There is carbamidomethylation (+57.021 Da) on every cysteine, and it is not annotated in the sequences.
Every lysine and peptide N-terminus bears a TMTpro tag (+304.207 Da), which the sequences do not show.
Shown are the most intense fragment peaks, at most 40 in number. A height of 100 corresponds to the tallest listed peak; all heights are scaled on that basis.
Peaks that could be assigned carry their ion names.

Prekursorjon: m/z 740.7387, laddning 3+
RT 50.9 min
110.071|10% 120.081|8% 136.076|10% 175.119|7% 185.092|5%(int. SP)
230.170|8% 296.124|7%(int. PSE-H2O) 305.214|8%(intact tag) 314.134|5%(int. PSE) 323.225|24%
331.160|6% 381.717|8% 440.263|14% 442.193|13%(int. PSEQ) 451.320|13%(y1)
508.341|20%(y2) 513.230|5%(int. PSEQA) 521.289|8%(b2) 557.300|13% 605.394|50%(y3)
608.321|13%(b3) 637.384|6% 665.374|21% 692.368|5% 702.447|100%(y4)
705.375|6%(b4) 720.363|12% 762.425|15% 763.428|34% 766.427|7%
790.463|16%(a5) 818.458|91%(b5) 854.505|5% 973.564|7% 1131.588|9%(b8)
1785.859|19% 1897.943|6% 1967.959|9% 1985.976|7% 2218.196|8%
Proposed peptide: TDSPLPSEQASTPPGK 0.99
Bonds covered: 9 of 15
Protein: Transmembrane protein 115 (Predicted) (Tmem115, A6I2X2)

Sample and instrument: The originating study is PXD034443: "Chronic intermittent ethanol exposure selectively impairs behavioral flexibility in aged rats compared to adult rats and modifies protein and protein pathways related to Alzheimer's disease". The sample was obtained from Rattus norvegicus. The sample: material: hippocampus; time: young adult (8 weeks old at start); tmt mix: ethanol gavage and water gavage rats; fraction: 19. The proteins were cleaved with trypsin. MS used: Q Exactive HF.